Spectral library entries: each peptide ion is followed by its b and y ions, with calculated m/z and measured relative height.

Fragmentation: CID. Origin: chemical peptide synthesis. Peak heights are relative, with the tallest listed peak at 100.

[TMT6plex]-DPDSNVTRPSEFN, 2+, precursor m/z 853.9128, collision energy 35
345.197 71 b1+, 442.250 1 b2+, 557.277 100 b3+
575.778 5 y10++, 593.257 11 y5+, 644.309 3 b4+
649.831 3 b10++, 681.818 2 y12++, 714.352 41 b11++
749.358 3 y6+, 758.352 10 b5+, 787.886 35 b12++
857.420 3 b6+, 949.474 4 y8+, 958.468 5 b7+
1063.517 2 y9+, 1114.569 11 b8+, 1150.549 68 y10+
1265.576 1 y11+, 1362.628 73 y12+, 1427.696 2 b11+

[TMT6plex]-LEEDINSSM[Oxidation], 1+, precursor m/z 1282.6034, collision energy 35
454.160 1 y4+, 472.297 16 b2+, 601.339 17 b3+
716.366 100 b4+, 829.450 33 b5+, 940.356 1 y8+
943.493 24 b6+, 1030.525 14 b7+, 1117.557 8 b8+

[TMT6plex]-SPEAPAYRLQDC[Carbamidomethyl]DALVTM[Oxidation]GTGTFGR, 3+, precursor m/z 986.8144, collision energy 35
317.202 6 b1+, 543.298 12 b3+, 729.383 81 b11++
866.912 100 b13++, 902.430 6 b14++, 929.427 6 y17++
943.430 6 y9+, 945.488 19 b7+, 958.972 12 b15++
1008.507 12 b16++, 1173.054 6 y21++, 1208.573 12 y22++
1226.620 25 y12+, 1321.620 50 y24++, 1501.677 25 y14+

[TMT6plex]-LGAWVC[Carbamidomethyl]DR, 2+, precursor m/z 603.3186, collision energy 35
175.119 16 y1+, 290.146 5 y2+, 343.254 22 b1+
400.276 8 b2+, 450.177 5 y3+, 471.313 27 b3+
549.245 9 y4+, 657.392 41 b4+, 735.324 16 y5+
756.461 59 b5+, 806.361 10 y6+, 863.383 62 y7+
916.491 15 b6+, 1031.518 100 b7+

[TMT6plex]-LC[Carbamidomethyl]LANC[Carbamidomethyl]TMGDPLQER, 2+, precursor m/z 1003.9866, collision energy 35
343.254 3 b1+, 473.227 2 y8++, 503.285 4 b2+
545.304 1 y4+, 603.766 1 y10++, 616.369 5 b3+
642.357 100 y5+, 687.406 7 b4+, 757.384 2 y6+
801.449 7 b5+, 814.405 3 y7+, 832.863 2 y14++
945.446 3 y8+, 961.480 6 b6+, 1046.494 3 y9+
1062.527 3 b7+, 1193.568 4 b8+, 1206.524 3 y10+
1250.589 2 b9+, 1320.567 4 y11+, 1365.616 88 b10+
1391.604 3 y12+, 1504.688 2 y13+, 1575.753 1 b12+
1664.719 4 y14+, 1832.854 2 b14+

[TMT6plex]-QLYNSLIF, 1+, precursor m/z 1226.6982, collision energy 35
358.229 9 b1+, 471.313 20 b2+, 634.376 29 b3+
748.419 34 b4+, 835.451 54 b5+, 948.535 100 b6+
1061.619 100 b7+

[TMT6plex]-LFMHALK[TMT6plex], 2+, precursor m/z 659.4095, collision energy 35
343.254 52 b1+, 349.232 8 y4++, 376.276 100 y1+
379.715 2 b4++, 414.752 3 y5++, 415.233 3 b5++
471.775 2 b6++, 488.286 12 y6++, 489.360 79 y2+
490.323 88 b2+, 560.397 86 y3+, 621.363 74 b3+
697.456 91 y4+, 758.422 62 b4+, 828.496 71 y5+
829.459 76 b5+, 942.543 42 b6+, 975.565 81 y6+

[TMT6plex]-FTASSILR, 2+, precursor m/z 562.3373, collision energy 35
175.119 24 y1+, 288.203 4 y2+, 377.239 26 b1+
401.287 4 y3+, 478.286 15 b2+, 488.319 5 y4+
549.323 11 b3+, 575.351 10 y5+, 636.355 14 b4+
646.388 24 y6+, 723.387 75 b5+, 747.436 79 y7+
836.472 100 b6+, 949.556 77 b7+

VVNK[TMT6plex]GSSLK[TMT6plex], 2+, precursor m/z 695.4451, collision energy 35
313.187 6 b3+, 335.726 2 b4++, 360.726 2 y5++
376.276 44 y1+, 451.269 4 b7++, 489.360 18 y2+
539.355 34 y6++, 576.392 33 y3+, 596.377 100 y7++
645.911 56 y8++, 663.424 74 y4+, 670.445 37 b4+
720.445 38 y5+, 727.466 6 b5+, 814.498 10 b6+
901.530 13 b7+, 1014.615 13 b8+, 1077.703 4 y6+
1191.746 4 y7+

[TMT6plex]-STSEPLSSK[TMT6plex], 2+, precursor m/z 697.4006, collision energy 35
317.202 8 b1+, 376.276 17 y1+, 418.250 8 b2+
445.263 1 y6++, 463.308 16 y2+, 488.779 2 y7++
505.282 15 b3+, 539.303 3 y8++, 550.340 23 y3+
634.325 79 b4+, 663.424 7 y4+, 731.377 5 b5+
760.477 100 y5+, 844.461 12 b6+, 889.519 9 y6+
931.493 10 b7+, 976.551 15 y7+, 1018.525 6 b8+
1077.599 12 y8+

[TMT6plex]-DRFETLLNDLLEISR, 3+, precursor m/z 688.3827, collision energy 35
251.153 2 b2++, 345.197 4 b1+, 375.235 15 y3+
389.208 8 b4++, 439.732 5 b5++, 496.274 13 b6++
504.278 10 y4+, 552.816 29 b7++, 593.346 2 y10++
609.838 17 b8++, 617.362 18 y5+, 643.869 3 y11++
648.367 2 b3+, 667.351 100 b9++, 723.893 28 b10++
730.446 36 y6+, 777.409 2 b4+, 780.435 16 b11++
781.925 3 y13++, 845.473 47 y7+, 859.975 9 y14++
878.457 2 b5+, 901.498 6 b13++, 945.015 4 b14++
959.516 18 y8+, 991.541 4 b6+, 1072.600 8 y9+
1104.625 2 b7+, 1185.684 2 y10+, 1218.668 2 b8+
1286.731 3 y11+

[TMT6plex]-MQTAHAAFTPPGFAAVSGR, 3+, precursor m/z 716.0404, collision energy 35
399.710 27 b5++, 431.233 5 y9++, 435.229 27 b6++
470.747 77 b7++, 479.759 73 y10++, 489.269 9 b2+
530.283 23 y11++, 544.281 50 b8++, 560.315 9 y6+
594.805 55 b9++, 603.817 9 y12++, 639.336 9 y13++
643.332 45 b10++, 661.354 23 b4+, 674.854 9 y14++
691.858 14 b11++, 743.383 9 y15++, 764.405 9 y8+
793.903 5 b13++, 798.413 14 b5+, 829.422 14 b14++
861.458 27 y9+, 864.940 5 b15++, 914.474 5 b16++
940.487 5 b7+, 957.990 5 b17++, 958.510 100 y10+
986.501 14 b18++, 1059.558 23 y11+, 1087.556 18 b8+
1188.603 14 b9+, 1206.627 9 y12+, 1277.664 14 y13+